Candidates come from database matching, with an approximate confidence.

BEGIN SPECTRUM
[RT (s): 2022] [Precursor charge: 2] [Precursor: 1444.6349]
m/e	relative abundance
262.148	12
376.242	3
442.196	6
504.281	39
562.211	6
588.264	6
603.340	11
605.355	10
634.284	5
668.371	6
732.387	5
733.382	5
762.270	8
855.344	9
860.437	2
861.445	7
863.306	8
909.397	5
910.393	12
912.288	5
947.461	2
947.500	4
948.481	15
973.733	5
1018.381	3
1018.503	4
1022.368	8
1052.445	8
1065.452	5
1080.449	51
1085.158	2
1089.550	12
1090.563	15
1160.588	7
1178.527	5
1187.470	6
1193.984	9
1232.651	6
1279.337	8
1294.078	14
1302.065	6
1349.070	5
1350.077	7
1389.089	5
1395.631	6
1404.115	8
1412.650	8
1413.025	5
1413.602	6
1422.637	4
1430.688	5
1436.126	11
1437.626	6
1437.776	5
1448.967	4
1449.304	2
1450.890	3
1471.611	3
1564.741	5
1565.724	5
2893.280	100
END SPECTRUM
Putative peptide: ISSSEEFEGNPM[Oxidation]ADM[Oxidation]AAAASQEVELSR 0.90
PTMs: oxidation on M12 and oxidation on M15
Calculated mass: 2887.2488 Da
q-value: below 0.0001
Source protein: TonB accessory protein exbB (exbB, A0A0H3CAE9)
Position in protein: 141-167
Marked peaks: y2 (262.15); y4 (504.28); y5 (603.34); y6 (732.39); y7 (860.44); b8 (909.40); y8 (947.46); y9 (1018.50); a10 (1052.45); b10 (1080.45); y10 (1089.55); y10 isotope (1090.56); y11 (1160.59); precursor-NH3++ (1436.13); y15 (1564.74)

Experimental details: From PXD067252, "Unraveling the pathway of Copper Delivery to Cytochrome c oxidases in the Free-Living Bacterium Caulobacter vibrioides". Biological source: Caulobacter vibrioides NA1000. The digest was prepared with trypsin. The peptides were measured on timsTOF Pro.